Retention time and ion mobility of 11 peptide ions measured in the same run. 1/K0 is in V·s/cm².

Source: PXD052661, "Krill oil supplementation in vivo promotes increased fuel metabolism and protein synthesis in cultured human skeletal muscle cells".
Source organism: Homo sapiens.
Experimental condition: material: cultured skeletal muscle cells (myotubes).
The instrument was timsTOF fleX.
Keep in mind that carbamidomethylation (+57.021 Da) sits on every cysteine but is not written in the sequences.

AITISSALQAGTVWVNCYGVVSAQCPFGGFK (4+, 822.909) RT 58.0 min; 1/K0 = 0.940
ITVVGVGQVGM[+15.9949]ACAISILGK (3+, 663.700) RT 45.0 min; 1/K0 = 0.866
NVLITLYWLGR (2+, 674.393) RT 52.6 min; 1/K0 = 0.864
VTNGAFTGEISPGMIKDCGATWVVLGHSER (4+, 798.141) RT 39.7 min; 1/K0 = 0.955
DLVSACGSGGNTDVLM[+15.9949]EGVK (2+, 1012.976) RT 37.0 min; 1/K0 = 1.066
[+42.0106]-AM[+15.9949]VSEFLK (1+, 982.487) RT 36.8 min; 1/K0 = 1.268
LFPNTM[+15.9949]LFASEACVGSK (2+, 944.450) RT 37.3 min; 1/K0 = 1.038
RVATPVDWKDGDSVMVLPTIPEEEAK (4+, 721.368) RT 38.2 min; 1/K0 = 0.907
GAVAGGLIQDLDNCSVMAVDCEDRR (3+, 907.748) RT 38.8 min; 1/K0 = 0.997
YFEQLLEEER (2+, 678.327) RT 31.9 min; 1/K0 = 0.878
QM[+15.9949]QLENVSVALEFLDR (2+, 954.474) RT 48.7 min; 1/K0 = 1.019